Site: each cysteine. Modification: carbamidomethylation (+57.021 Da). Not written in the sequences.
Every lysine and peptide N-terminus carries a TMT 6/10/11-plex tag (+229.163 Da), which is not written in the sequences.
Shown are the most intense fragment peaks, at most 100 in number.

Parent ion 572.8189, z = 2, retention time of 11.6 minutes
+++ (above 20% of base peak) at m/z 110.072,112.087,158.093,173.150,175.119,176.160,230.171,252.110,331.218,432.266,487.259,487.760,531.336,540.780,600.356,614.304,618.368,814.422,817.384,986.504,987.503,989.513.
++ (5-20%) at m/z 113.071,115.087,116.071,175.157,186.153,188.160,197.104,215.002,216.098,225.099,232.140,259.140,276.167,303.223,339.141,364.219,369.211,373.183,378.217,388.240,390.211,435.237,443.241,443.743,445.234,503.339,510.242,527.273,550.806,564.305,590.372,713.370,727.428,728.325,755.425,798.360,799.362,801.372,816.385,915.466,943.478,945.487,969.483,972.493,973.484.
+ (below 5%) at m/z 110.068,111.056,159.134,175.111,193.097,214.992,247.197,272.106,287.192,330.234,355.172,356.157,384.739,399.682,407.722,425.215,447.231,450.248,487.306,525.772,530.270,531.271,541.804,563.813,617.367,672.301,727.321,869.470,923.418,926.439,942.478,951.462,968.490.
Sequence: TTVSHNTR (almost certain)
Elemental formula: C44[13C]4H82N15[15N]O16
Share of listed intensity explained: 49%
Bond coverage: 7 of 7
From protein: NADH-cytochrome b5 reductase 1 (Cyb5r1, Q9DB73)
Organism: Mus musculus
Measured neutral mass: 1143.623 Da
Annotation: 110.072 [Imm-H]; 618.368 [b4]; 230.171 [tag ion]; 175.119 [y1]; 531.336 [b3]; 432.266 [b2]; 158.093 [y1-NH3]; 112.087 [Imm-R-NH3]; 331.218 [b1]; 600.356 [b4-H2O]; 814.422 [y7]; 614.304 [y5]; 435.237 [b6^2]; 303.223 [a1]; 373.183 [y3-NH3]; 378.217 [b5^2]; 503.339 [a3]; 510.242 [y4-NH3]; 276.167 [y2]; 727.428 [a5]; 590.372 [a4]; 527.273 [y4]; 755.425 [b5]; 369.211 [b5-H2O^2]; 390.211 [y3]; 713.370 [y6]; 339.141 [int. SHN]; 259.140 [y2-NH3]; 564.305 [p-NH3^2]; 425.215 [int. TVSH]; 869.470 [b6]; 563.813 [p-H2O^2]

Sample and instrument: The sample derives from Mus musculus. Recorded for this sample: material: skeletal muscle. Digestion: trypsin. Data were collected on Q Exactive HF.